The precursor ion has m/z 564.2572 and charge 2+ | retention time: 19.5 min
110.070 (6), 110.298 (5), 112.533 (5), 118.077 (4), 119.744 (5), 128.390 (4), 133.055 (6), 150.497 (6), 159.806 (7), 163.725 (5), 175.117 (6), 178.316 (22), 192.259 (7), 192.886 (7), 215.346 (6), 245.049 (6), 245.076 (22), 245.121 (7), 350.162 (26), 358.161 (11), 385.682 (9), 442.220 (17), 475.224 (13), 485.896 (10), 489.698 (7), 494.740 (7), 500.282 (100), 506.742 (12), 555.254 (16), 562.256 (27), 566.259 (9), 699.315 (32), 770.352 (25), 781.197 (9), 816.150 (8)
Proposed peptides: {"DELAHSGNER": 0.99}
PTMs: none
Chemical formula: C44H70N16O19
Calculated mass: 1126.5003 Da
Explained intensity: 49%
Backbone bonds with an ion: 7 of 9
Source protein: Midasin (FGENESH: predicted gene_6.433, A0A0K3CGH4)
Observed mass: 1126.500 Da
Specificity: one end was not made by the enzyme
Residues the ladder does not order: G7-E9
Peak identities:
175.117 → y1 +R
475.224 → y4 +GNE
562.256 → y5 +S
699.315 → y6 +H
350.162 → y6++
770.352 → y7 +A
385.682 → y7++
442.220 → y8++ +L
506.742 → y9++ +E
245.076 → b2 +DE
358.161 → b3 +L
566.259 → b5 +AH
555.254 → parent-H2O++
110.070 → imm H

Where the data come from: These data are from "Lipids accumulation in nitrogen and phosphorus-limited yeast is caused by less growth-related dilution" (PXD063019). Species in the dataset: Yarrowia lipolytica and Rhodotorula toruloides. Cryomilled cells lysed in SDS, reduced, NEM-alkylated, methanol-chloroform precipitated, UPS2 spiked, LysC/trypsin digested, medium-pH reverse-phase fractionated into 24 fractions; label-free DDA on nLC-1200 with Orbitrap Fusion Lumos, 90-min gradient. Sample conditions: strain: IFO0880; material: cells; method: label-free data-dependent acquisition, Orbitrap Fusion Lumos. The digestion used trypsin. Ions fragmented via HCD.